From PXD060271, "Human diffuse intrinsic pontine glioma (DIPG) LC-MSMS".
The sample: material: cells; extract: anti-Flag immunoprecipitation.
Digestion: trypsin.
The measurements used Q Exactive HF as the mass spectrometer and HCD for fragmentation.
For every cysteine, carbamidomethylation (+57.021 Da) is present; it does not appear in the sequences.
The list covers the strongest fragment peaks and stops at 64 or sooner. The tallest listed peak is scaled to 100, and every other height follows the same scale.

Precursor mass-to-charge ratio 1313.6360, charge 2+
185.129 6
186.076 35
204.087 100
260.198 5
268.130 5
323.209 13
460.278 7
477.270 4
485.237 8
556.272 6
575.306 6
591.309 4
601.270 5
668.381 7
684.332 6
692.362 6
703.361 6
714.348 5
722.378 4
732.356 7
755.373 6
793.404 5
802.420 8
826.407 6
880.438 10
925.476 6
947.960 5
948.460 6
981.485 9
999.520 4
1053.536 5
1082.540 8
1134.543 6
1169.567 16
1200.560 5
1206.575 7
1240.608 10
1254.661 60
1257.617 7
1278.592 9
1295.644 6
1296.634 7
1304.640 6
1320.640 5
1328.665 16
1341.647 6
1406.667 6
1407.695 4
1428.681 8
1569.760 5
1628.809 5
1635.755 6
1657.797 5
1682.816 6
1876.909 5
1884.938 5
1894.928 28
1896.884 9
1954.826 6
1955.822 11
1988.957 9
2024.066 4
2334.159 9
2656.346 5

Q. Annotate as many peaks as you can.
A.
| m/z | ion |
|---|---|
| 1894.928 | y16 |
| 1278.592 | y11 |
| 802.420 | y7 |
| 732.356 | b7 |
| 460.278 | y4 |
| 1206.575 | y21++ |
| 703.361 | y6 |
| 1406.667 | y12 |
| 1682.816 | y14 |
| 948.460 | y16++ isotope |
| 1304.640 | precursor-H2O++ |
| 575.306 | y5 |
| 1134.543 | y19++ |
| 260.198 | y2 |
| 714.348 | b7-H2O |
| 1569.760 | y13 |
| 947.960 | y16++ |
| 1876.909 | y16-H2O |

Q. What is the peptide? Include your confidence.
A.
* ITSGPFEPDLYKSEMEVQDAELK (0.99)

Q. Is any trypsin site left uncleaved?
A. After K12; 1 in total.

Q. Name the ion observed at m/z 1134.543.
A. Identity of m/z 1134.543: y19++ - the last 19 residues (PFEPDLYKSEMEVQDAELK), charge 2+.

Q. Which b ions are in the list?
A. b7.

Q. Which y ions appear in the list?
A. y2, y4, y5, y6, y7, y11, y12, y13, y14, y16, y19 and y21.